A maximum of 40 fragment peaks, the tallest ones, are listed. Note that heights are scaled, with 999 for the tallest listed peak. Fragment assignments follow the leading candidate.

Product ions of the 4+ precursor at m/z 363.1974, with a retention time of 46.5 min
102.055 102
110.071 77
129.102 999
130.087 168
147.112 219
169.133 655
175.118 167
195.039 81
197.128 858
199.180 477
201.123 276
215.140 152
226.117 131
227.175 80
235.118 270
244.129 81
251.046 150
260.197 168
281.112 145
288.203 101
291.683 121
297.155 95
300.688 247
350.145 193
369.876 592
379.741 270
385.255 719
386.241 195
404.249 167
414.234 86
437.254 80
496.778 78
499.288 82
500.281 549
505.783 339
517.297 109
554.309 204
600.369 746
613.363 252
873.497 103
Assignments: 102.055 is imm. E, 110.071 is imm. H, 129.102 is y1-H2O+, 130.087 is y1-NH3+, 147.112 is y1+, 260.197 is y2+, 350.145 is int. PHD, 369.876 is y9+++, 379.741 is y6++, 437.254 is y7++, 496.778 is y8-H2O++, 499.288 is y4-H2O+, 505.783 is y8++, 517.297 is y4+, 554.309 is y9++, 873.497 is y7+
Candidate sequences:
  NDIPHDLKQEIK (99%)
Modified residues: none
Cleavages seen: 7 of 11
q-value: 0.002
Measured neutral mass: 1448.760 Da
Order taken from the database: N1-I3, L7-K8, Q9-E10

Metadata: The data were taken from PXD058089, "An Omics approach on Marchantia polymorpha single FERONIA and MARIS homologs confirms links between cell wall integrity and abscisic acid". Source organism: Marchantia polymorpha. Conditions of this sample: run type: fraction series; material: thallus with rhizoids; pooled conditions: Tak-1, Tak-2, Mpfer-1, Mpmri-1; extract: strong cation exchange fractionation; fraction: SCX fraction 8. Protease for the digest: trypsin. Note that the data were acquired on Q Exactive Plus with HCD fragmentation.